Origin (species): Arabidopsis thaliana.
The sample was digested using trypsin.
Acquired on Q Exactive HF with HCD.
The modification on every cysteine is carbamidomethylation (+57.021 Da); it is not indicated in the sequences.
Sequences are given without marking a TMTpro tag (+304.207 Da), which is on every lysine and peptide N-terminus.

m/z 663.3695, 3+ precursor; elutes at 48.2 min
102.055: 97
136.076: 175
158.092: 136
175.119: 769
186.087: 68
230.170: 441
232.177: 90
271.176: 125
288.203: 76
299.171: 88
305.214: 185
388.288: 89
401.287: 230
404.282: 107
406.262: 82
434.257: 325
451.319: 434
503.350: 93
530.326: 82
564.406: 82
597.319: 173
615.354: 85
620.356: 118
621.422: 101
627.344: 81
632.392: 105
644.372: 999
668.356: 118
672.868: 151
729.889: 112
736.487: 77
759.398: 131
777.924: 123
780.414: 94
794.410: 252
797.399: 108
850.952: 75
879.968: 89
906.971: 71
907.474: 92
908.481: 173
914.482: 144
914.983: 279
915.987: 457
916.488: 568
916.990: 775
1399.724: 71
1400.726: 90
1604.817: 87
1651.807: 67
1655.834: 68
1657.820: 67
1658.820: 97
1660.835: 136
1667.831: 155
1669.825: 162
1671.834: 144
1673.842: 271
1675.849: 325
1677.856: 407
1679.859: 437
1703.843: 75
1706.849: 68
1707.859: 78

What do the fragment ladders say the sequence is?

Taking the precursor at m/z 663.3695 with its charge of 3+, we get a neutral mass of 1987.087 Da.

y-ion series, C-terminus onward, starting at 19.018 (water plus a proton):
y1 175.119: +156.101 = R
y2 288.203: +113.084 = L/I
y3 401.287: +113.084 = L/I
y4 530.326: +129.039 = E
y5 644.372: +114.046 = N
y6 759.398: +115.026 = D
Last y ion to MH+: 1228.70 = a stretch that the mass alone does not identify

b fragments, read from the N-terminus, starting with one proton (1.007):
b1 434.257: +433.250 = E with the terminal +304.21
b2 597.319: +163.062 = Y
b3 668.356: +71.037 = A
b4 797.399: +129.043 = E

Between the cleavages of b 797.399 and y 759.398, by the precursor mass: 432.30 = K(+304.21)

Match: EYAEKDNELIR, calculated mass 1987.087 Da. Telling L from I takes more than these masses.

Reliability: 0.99
Fragment matches:
| m/z | ion |
|---|---|
| 644.372 | y5+ |
| 175.119 | y1+ |
| 434.257 | b1+ |
| 794.410 | b8++ |
| 401.287 | y3+ |
| 305.214 | intact tag |
| 136.076 | imm. Y |
| 597.319 | b2+ |
| 672.868 | b6++ |
| 158.092 | y1-NH3+ |
| 759.398 | y6+ |
| 271.176 | y2-NH3+ |
| 777.924 | y10++ |
| 668.356 | b3+ |
| 729.889 | b7++ |
| 797.399 | b4+ |
| 102.055 | imm. E |
| 615.354 | b5++ |
| 406.262 | a1+ |
| 530.326 | y4+ |
| 627.344 | y5-NH3+ |
| 288.203 | y2+ |
| 850.952 | b9++ |